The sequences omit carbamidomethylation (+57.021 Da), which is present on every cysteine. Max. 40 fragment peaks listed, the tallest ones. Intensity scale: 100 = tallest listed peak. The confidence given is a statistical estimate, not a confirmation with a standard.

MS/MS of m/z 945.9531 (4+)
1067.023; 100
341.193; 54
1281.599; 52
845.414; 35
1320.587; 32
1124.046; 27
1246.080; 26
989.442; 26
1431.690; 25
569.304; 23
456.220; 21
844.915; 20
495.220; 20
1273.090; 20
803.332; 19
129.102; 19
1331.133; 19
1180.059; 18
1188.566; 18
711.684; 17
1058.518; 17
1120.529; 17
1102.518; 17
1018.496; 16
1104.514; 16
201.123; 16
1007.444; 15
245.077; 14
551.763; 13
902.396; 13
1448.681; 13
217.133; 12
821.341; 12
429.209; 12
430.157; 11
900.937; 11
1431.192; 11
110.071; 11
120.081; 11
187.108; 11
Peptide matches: {"VSNGAGTM(ox)SVSLVADENPFAQGALKSEDCFILDHGK": "99%"}
PTMs: oxidation on M8; Calculated monoisotopic mass: 3779.7771 Da; Error: +1.6 ppm; Explained intensity: 92%; Cleavages seen: 19 of 35; Source protein: Gelsolin (GSN, P06396); Order not shown by the fragments: V1-S2, N3-A5, G6-S9, F19-Q21, G22-L24, S26-E27, D28-I31, H34-K36
Peaks accounted for:
  110.07 imm. H
  120.08 imm. F
  129.10 y1-H2O
  187.11 b2
  201.12 int. SL
  245.08 int. DE
  341.19 y3
  429.21 b5
  430.16 int. ADEN
  456.22 y4
  569.30 y5
  711.68 y19+++
  803.33 b9-H2O
  821.34 b9
  845.41 y15++
  900.94 y16-NH3++
  902.40 b10-H2O
  989.44 b11-H2O
  1007.44 b11
  1018.50 y18++
  1058.52 y19-NH3++
  1067.02 y19++
  1102.52 b12-H2O
  1104.51 y9
  1120.53 b12
  1124.05 y20++
  1180.06 y21-NH3++
  1188.57 y21++
  1246.08 y22++
  1273.09 y23-NH3++
  1281.60 y23++
  1320.59 y11
  1331.13 y24++
  1431.19 y26++
  1431.69 y26++ isotope
  1448.68 y12

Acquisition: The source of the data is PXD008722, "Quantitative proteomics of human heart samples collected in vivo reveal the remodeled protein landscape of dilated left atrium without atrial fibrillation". The sample derives from Homo sapiens. Sample conditions: material: right atrium biopsy; clinical group: mitral valve regurgitation; fraction: 10. The proteins had been digested by trypsin. Fragmentation: HCD; instrument: Q Exactive.